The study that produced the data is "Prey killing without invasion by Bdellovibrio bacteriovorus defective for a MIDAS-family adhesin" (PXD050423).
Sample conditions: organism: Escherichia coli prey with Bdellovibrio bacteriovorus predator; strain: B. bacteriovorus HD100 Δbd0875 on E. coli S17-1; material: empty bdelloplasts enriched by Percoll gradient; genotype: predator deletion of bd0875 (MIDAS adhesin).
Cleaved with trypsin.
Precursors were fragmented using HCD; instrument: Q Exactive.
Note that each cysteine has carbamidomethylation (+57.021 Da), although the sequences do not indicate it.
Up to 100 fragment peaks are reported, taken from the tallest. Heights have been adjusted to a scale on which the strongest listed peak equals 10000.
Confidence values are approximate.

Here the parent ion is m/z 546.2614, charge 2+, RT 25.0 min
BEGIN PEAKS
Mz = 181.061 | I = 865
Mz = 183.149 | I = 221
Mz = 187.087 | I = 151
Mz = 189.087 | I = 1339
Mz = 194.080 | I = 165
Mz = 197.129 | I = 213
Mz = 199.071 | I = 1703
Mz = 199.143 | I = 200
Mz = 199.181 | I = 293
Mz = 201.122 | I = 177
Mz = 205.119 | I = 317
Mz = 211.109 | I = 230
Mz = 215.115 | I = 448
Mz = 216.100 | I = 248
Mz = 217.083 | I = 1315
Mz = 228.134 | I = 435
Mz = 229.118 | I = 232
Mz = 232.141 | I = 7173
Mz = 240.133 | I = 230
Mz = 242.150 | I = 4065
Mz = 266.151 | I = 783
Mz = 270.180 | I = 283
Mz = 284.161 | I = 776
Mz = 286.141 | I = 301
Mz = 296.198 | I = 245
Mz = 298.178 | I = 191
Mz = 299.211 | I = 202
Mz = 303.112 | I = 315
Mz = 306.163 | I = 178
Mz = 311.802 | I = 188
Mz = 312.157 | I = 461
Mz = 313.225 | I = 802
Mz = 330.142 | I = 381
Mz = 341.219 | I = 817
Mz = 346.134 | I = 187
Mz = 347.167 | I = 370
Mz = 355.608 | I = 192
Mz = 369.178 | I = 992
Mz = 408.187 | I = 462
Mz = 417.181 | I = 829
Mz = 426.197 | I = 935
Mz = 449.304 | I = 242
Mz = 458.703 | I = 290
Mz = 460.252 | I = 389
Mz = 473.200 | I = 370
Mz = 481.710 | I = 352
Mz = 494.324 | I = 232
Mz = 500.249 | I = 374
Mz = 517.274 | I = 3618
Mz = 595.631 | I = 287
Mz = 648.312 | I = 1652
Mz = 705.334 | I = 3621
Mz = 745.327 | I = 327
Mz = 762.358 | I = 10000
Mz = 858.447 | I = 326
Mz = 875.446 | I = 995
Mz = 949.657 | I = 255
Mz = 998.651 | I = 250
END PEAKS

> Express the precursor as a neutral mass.
The calculation (m/z − 1.00728) × 2 returns 1090.508 Da.

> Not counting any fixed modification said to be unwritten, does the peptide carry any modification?
No, nothing to report.

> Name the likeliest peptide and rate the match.
* ESIGGMGLDGR (0.99)

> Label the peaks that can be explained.
- y2, 232.141
- y3, 347.167
- y4, 460.252
- y5, 517.274
- y6, 648.312
- y7, 705.334
- y8, 762.358
- y9, 875.446
- b2, 217.083
- y2-NH3, 215.115
- y3-NH3, 330.142
- y5-NH3, 500.249
- y8-NH3, 745.327
- b2-H2O, 199.071
- b3-H2O, 312.157
- b4-H2O, 369.178
- b5-H2O, 426.197
- a2, 189.087
- int SI, 201.122
- int IGG, 228.134
- int LD, 229.118
- int GLD, 286.141
- int GGMG, 303.112
- int MGLD, 417.181